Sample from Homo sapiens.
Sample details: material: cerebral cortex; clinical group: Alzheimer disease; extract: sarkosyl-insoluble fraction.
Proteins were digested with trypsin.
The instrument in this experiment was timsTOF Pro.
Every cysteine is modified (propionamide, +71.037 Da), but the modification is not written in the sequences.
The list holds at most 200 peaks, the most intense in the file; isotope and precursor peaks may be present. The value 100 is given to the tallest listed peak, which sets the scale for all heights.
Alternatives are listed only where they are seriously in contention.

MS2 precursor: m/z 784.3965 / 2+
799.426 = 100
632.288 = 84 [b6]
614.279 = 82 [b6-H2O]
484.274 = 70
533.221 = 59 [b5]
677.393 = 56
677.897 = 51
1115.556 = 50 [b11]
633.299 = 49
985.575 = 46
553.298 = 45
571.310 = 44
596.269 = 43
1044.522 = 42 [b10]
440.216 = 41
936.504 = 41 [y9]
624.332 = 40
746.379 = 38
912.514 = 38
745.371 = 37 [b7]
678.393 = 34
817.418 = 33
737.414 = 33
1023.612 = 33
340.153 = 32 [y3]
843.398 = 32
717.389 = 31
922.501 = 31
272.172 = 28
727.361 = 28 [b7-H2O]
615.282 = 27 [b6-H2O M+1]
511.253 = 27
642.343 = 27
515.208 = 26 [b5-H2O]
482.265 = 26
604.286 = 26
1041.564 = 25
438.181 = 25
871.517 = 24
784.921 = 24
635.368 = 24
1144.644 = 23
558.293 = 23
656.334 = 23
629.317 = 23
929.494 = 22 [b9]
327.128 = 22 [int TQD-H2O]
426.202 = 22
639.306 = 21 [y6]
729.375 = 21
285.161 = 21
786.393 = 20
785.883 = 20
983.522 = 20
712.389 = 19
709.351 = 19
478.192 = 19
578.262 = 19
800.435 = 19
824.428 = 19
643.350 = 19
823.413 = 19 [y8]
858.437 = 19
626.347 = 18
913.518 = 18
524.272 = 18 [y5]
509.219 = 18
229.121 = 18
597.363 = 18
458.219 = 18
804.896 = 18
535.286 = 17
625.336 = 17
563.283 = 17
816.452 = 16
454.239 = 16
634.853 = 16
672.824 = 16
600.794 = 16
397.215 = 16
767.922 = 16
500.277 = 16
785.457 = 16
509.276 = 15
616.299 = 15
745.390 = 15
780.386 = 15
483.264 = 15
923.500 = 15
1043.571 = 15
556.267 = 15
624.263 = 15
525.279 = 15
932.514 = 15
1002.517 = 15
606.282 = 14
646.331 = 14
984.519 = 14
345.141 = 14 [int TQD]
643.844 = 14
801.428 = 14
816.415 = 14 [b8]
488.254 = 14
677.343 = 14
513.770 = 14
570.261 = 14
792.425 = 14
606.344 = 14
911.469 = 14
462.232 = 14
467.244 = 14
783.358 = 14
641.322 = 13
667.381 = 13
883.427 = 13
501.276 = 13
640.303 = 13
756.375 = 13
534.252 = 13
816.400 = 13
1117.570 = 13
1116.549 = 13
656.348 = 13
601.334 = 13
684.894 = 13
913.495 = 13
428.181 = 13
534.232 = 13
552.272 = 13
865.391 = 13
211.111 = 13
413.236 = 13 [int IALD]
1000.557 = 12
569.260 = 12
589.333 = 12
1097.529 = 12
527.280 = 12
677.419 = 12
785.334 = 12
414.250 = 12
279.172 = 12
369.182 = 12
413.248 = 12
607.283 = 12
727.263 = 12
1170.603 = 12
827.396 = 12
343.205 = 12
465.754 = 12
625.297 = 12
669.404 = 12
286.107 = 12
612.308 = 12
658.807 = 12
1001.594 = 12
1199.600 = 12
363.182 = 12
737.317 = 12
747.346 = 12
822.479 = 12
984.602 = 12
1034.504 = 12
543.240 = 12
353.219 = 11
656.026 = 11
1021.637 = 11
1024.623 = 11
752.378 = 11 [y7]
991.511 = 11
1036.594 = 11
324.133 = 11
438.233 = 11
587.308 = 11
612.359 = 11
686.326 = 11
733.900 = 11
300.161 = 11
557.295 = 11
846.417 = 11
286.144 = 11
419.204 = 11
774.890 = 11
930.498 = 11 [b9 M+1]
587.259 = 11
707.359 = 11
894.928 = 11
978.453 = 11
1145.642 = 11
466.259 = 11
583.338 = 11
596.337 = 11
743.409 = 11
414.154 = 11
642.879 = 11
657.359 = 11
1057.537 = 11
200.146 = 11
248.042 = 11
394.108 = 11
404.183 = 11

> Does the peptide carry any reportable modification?
No, none to report.

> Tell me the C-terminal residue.
Tyrosine (Y).

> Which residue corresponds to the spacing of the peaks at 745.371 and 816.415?
Here the gap is 71.044, a match for alanine (A) with its residue mass of 71.037.

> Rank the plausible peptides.
STQDTVIALDALSAY
Posterior probability: 99%

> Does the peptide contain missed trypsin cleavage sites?
Zero missed sites.

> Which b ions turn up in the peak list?
b5, b6, b7, b8, b9, b10 and b11.

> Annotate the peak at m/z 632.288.
What appears at m/z 632.288 is b6, namely the first 6 residues (STQDTV), charge 1+.

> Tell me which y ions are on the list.
y3, y5, y6, y7, y8 and y9.